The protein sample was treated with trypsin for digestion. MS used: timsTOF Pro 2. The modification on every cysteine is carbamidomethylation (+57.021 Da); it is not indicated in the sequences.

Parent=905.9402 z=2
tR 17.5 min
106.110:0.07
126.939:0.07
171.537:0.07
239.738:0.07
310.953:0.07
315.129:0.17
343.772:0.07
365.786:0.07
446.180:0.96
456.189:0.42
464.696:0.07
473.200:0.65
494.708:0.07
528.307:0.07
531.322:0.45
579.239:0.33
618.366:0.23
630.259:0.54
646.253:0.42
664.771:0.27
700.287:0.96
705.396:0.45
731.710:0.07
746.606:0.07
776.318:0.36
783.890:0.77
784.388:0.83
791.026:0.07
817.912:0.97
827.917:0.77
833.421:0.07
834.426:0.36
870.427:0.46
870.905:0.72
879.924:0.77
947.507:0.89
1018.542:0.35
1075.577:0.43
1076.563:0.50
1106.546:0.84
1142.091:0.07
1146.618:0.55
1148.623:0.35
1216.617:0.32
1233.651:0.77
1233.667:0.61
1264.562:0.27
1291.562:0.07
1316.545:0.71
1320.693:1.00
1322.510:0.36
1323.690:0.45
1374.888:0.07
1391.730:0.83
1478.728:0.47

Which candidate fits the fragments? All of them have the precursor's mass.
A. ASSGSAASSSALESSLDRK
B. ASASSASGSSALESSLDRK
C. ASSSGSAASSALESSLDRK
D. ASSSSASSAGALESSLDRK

Result: D, ASSSSASSAGALESSLDRK.

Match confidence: 0.99
Identified fragments: 315.129 [b4-H2O] | 473.200 [b6-H2O] | 531.322 [y4] | 618.366 [y5] | 705.396 [y6] | 817.912 [y17-H2O^2] | 834.426 [y7] | 870.427 [y18^2] | 947.507 [y8] | 1018.542 [y9] | 1075.577 [y10] | 1146.618 [y11] | 1216.617 [y12-NH3] | 1233.651 [y12] | 1320.693 [y13] | 1391.730 [y14] | 1478.728 [y15]